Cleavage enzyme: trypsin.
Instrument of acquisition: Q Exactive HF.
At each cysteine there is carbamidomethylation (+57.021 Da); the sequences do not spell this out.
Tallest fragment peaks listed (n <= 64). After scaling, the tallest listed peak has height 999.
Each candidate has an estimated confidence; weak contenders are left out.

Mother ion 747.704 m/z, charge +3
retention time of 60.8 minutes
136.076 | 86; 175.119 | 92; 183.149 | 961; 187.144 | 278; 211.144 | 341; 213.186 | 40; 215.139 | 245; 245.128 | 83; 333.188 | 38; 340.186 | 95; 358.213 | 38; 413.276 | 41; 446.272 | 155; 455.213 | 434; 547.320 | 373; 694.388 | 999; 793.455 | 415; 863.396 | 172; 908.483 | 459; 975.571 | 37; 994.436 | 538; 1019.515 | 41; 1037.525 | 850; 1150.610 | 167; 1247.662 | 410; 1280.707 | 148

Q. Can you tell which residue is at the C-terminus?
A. The residue is arginine (R).

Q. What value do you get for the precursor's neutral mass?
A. 2240.090 Da, calculated as (m/z − 1.00728) × 3.

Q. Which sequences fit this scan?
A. DM(ox)DKPFLMPIEDVFTITGR
Estimated probability: 0.98

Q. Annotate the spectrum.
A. 175.119 [y1], 183.149 [int PI-CO], 187.144 [int TI-CO], 211.144 [int PI], 215.139 [int TI], 245.128 [int PF], 333.188 [y3], 340.186 [int PIE], 358.213 [int PFL], 446.272 [y4], 455.213 [int PIED], 547.320 [y5], 694.388 [y6], 793.455 [y7], 863.396 [b7], 908.483 [y8], 994.436 [b8], 1019.515 [y9-H2O], 1037.525 [y9], 1150.610 [y10], 1247.662 [y11]

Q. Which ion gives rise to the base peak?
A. Ion y6 is the peak at m/z 694.388: the last 6 residues (FTITGR), charge 1+.

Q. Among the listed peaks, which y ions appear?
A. y1, y3, y4, y5, y6, y7, y8, y9, y10 and y11.